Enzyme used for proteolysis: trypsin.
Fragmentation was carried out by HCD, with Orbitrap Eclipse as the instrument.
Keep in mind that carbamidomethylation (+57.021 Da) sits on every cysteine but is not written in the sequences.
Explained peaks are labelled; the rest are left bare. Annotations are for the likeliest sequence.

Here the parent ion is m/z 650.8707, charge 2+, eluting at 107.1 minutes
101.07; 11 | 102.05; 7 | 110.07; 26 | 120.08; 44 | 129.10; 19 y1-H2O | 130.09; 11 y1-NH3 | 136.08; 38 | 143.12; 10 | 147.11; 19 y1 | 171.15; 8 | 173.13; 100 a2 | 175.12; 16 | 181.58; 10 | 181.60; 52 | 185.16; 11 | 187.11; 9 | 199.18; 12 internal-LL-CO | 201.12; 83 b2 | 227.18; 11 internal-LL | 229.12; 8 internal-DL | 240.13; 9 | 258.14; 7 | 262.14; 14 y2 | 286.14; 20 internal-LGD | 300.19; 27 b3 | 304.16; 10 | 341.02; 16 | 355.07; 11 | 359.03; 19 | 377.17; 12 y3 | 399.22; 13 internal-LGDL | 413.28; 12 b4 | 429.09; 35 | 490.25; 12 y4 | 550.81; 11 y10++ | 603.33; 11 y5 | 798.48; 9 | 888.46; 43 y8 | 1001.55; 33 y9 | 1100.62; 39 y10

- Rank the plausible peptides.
  TVVLGDLLIDDK
Confidence: near certain

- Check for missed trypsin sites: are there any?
  Zero missed sites.

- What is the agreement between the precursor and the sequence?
  Computed m/z 650.8716, giving -1.3 ppm error.